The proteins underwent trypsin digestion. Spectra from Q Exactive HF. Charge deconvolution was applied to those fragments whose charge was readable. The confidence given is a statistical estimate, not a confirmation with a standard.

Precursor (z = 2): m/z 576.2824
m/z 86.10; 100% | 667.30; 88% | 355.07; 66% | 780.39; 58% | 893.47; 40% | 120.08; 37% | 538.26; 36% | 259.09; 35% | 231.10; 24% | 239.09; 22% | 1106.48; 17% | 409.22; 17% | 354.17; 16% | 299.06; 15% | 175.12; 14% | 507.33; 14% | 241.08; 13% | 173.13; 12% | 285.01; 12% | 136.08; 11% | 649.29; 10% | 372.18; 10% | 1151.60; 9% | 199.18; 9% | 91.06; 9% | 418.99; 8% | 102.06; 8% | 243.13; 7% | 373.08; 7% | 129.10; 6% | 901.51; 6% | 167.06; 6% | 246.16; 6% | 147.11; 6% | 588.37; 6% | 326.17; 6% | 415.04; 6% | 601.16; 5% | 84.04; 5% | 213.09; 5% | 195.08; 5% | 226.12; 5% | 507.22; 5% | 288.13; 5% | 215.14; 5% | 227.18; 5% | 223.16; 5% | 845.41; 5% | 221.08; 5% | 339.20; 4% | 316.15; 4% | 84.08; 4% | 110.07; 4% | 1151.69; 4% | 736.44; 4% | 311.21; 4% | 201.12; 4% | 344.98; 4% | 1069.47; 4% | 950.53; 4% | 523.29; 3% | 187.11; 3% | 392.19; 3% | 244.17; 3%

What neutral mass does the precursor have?
The neutral mass is 1150.550 Da, from (m/z − 1.00728) × 2.

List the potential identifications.
EELLEEYAR [0.99]

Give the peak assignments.
175.12 y1; 246.16 y2; 409.22 y3; 538.26 y4; 667.30 y5; 780.39 y6; 893.47 y7; 259.09 b2; 372.18 b3; 392.19 y3-NH3; 649.29 y5-H2O; 241.08 b2-H2O; 354.17 b3-H2O; 102.06 a1; 231.10 a2; 199.18 LL-CO internal; 215.14 EL-CO internal; 227.18 LL internal; 243.13 EL internal; 84.04 immonium E-H2O; 86.10 immonium L/I; 136.08 immonium Y

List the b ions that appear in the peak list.
b2 and b3.

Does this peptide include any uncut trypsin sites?
No.

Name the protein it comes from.
Glycosyl transferase, group 1 (NCAV_0577, A0A2K5AQ53), residues 263 to 271.